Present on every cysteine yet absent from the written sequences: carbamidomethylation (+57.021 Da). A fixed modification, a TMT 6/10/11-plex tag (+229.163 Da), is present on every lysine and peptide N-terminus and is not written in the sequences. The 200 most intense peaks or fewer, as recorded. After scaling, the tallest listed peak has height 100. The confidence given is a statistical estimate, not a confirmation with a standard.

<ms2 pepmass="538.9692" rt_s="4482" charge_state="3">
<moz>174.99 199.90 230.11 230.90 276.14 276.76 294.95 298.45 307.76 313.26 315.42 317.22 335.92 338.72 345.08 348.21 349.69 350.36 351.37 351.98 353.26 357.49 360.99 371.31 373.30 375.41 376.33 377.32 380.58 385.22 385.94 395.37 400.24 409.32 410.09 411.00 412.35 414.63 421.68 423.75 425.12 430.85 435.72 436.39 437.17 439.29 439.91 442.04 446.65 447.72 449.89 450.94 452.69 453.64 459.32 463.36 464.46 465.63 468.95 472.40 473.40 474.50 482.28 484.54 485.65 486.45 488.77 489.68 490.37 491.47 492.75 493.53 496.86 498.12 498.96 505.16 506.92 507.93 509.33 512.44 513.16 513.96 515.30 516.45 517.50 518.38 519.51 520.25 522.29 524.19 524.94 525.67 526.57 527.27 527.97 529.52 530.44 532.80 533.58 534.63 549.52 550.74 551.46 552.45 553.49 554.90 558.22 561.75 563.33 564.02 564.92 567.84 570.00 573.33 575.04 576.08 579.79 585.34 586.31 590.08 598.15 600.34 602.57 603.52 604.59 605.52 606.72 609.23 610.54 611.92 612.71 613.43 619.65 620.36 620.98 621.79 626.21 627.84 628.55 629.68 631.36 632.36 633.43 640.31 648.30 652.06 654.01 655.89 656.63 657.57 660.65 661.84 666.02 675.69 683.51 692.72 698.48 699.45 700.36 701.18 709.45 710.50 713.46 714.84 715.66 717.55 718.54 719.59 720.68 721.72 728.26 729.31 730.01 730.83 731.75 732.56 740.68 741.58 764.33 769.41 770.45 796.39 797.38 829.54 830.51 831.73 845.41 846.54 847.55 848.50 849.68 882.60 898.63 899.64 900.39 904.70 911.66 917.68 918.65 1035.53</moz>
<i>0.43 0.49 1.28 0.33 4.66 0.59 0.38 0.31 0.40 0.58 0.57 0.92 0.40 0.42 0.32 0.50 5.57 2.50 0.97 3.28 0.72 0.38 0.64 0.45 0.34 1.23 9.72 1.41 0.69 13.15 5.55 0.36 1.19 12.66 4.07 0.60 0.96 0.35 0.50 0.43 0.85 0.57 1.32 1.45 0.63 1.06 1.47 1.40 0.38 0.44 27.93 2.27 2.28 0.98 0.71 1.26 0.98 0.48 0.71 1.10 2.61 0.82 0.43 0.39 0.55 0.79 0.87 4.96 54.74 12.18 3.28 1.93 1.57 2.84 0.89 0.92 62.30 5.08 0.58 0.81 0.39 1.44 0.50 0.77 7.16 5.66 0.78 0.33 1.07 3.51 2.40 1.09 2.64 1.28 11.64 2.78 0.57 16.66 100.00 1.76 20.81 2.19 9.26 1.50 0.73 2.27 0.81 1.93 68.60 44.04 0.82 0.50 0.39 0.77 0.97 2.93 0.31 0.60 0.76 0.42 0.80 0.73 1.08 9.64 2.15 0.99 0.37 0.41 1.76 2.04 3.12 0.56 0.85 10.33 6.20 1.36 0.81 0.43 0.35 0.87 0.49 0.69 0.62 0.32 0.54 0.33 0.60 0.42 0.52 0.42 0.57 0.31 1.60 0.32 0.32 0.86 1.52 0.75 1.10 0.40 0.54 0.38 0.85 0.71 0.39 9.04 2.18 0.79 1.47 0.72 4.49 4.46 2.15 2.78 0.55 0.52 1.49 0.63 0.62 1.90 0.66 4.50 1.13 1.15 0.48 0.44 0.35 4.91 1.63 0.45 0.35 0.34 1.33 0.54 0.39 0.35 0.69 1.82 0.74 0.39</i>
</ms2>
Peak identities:
ion	m/z
y1 +K	376.33
y2 +N	490.37
y3 +I	603.52
y4 +N	717.55
y5 +E	846.54
y7 2+ +FA	532.80
b3 +SPH	551.46
b5 2+ +FA	385.22
b6 2+ +E	449.89
b7 2+ +N	506.92
b8 2+ +I	563.33
b9 2+ +N	620.36
y2-NH3	473.40
y1 13C	377.32
y2-NH3 13C	474.50
y2 13C	491.47
b3 13C	552.45
y3 13C	604.59
y4 13C	718.54
y5 13C	847.55
Candidate: SPHFAENINK
Match confidence: firm, 99%
Monoisotopic mass: 1613.8931 Da | Matched intensity: 44% | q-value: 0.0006 | Protein's organism: Sparus aurata | Residues the ladder does not order: S1-H3, F4-A5

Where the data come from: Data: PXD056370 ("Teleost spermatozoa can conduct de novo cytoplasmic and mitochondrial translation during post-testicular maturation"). Biological source: Sparus aurata. The enzyme used for digestion was trypsin. The fragmentation method was CID. Fragments were measured at unit resolution, so match them within 0.5 m/z.